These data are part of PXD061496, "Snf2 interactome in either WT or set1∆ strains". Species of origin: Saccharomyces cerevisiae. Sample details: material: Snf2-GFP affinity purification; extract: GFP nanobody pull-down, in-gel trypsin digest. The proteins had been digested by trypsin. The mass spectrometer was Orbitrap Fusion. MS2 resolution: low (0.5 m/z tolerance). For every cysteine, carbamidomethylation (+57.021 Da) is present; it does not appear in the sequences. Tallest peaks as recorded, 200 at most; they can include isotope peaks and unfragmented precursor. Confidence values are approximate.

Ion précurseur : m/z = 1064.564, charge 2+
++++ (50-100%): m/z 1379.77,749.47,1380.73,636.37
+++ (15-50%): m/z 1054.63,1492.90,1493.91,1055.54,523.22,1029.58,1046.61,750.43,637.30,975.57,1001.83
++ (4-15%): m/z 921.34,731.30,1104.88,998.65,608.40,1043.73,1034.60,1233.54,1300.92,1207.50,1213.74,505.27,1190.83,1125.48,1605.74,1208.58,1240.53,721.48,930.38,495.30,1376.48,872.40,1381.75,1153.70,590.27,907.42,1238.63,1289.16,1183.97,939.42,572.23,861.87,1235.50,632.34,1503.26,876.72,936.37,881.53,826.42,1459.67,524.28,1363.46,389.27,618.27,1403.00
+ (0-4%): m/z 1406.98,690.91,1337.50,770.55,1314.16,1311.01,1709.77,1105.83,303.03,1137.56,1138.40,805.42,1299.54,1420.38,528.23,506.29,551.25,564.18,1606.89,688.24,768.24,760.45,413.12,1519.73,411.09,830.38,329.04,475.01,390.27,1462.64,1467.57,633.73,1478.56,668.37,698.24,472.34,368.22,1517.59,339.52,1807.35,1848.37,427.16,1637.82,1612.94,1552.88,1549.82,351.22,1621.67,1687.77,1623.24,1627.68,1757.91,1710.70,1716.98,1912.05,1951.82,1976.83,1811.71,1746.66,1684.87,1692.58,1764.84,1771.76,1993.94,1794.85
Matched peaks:
632.34  y5+
1054.63  y9+
1379.77  y12+
1492.90  y13+
523.22  b4+
636.37  b5+
749.47  b6+
975.57  b8+
1757.91  b15+
368.22  b3-H2O+
505.27  b4-H2O+
618.27  b5-H2O+
731.30  b6-H2O+
495.30  a4+
608.40  a5+
721.48  a6+
1046.61  a9+
524.28  b4+ isotope
637.30  b5+ isotope
750.43  b6+ isotope
1380.73  y12+ isotope
1493.91  y13+ isotope
Candidate sequences:
* (fo)-TQQHILPEVPPVENFPVR | 0.85
Mods: formylation on the N-terminus
Backbone bonds with an ion: 7 of 17
From protein: Transcription initiation factor TFIID subunit 14 (TAF14, P35189)
Residues: 13-30
Protein's organism: Saccharomyces cerevisiae
Precursor neutral mass: 2127.113 Da